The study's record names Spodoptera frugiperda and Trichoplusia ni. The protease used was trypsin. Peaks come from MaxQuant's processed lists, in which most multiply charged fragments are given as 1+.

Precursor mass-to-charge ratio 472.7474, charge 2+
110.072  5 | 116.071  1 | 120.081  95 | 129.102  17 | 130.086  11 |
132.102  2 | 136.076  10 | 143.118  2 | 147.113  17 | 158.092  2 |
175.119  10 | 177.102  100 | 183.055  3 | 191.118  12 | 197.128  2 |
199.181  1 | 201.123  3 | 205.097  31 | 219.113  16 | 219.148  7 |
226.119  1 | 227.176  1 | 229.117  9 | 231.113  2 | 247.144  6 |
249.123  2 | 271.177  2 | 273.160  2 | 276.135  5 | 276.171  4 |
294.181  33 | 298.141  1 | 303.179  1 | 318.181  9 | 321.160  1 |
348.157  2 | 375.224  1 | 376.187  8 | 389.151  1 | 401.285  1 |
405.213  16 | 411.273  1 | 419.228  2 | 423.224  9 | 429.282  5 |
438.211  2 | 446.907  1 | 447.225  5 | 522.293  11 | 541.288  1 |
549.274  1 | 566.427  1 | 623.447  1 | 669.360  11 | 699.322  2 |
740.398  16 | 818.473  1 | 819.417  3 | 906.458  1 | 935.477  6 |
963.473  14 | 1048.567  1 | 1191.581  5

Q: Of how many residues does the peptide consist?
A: Length: 8 residues.

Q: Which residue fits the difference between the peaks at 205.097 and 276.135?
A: The gap amounts to 71.038; the matching residue is alanine (A) at residue mass 71.037.

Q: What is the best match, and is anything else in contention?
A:
#1 GFAFVEFK (confidence 99%)

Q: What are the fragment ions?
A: a2 at 177.10, imm. F at 120.08, y2 at 294.18, b2 at 205.10, y1 at 147.11, y1-H2O at 129.10, y3-H2O at 405.21, internal FA at 219.11, y6 at 740.40, internal FA-CO at 191.12, y4 at 522.29, y1-NH3 at 130.09, y5 at 669.36, internal VE at 229.12, internal AFV at 318.18, y3 at 423.22, internal FVE at 376.19, internal FV-CO at 219.15, internal FV at 247.14, internal AFVE at 447.23, b3 at 276.14, y2-H2O at 276.17, internal VE-CO at 201.12

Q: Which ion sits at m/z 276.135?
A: What appears at m/z 276.135 is b3, namely the first 3 residues (GFA), charge 1+.

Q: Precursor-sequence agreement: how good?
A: Theoretical m/z 472.7475; mass error -0.1 ppm.